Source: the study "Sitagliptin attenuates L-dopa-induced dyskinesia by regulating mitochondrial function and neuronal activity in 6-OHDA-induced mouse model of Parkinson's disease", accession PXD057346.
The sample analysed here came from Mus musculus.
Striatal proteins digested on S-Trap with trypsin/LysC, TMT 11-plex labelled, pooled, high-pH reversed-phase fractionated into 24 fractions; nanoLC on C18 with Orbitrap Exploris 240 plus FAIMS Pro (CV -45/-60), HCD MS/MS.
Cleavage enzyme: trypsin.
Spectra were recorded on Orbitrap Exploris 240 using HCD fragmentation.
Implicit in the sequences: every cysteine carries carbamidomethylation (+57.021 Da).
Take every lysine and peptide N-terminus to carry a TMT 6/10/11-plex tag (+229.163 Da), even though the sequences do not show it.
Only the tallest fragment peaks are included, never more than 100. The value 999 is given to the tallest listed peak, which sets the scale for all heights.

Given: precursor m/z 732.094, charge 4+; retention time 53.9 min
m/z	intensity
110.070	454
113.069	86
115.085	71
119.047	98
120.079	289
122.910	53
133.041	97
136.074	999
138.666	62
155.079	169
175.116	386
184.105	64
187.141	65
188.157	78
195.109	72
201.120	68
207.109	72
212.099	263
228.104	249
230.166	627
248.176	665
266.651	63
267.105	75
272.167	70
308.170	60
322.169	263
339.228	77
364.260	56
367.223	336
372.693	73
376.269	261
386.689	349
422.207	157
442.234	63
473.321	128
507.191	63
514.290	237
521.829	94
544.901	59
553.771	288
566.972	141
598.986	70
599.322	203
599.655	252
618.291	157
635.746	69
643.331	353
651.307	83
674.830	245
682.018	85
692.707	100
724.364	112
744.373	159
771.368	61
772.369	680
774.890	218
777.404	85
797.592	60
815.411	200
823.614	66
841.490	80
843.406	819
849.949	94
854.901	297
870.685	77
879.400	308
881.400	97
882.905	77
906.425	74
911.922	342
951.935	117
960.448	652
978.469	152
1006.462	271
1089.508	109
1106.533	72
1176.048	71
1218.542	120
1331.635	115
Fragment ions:
175.116,y1 +R
879.400,y7
1106.533,y9 +AR
553.771,y9²⁺
618.291,y10²⁺ +E
674.830,y11²⁺ +L
724.364,y12²⁺ +V
774.890,y13²⁺ +T
854.901,y14²⁺ +C
911.922,y15²⁺ +N
960.448,y16²⁺ +P
367.223,b1 +H
514.290,b2 +F
643.331,b3 +E
322.169,b3²⁺
772.369,b4 +E
386.689,b4²⁺
843.406,b5 +A
422.207,b5²⁺
1006.462,b6 +Y
442.234,y4-NH3
1089.508,y9-NH3
1218.542,y10-NH3
1331.635,y11-NH3
951.935,y16-NH3²⁺
339.228,a1
744.373,a4
815.411,a5
978.469,a6
184.105,internal PN-CO
201.120,internal TV
212.099,internal PN
110.070,imm H
120.079,imm F
133.041,imm C(cam)
136.074,imm Y
230.166,intact tag
Proposed sequence: HFEEAYPNCTVLEARPCYNVAR [0.99]
Mods: only the fixed ones | Calculated mass: 2924.3901 Da | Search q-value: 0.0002 | Protein: Mechanosensitive cation channel TMEM63B (Tmem63b, Q3TWI9) | Measured neutral mass: 2924.347 Da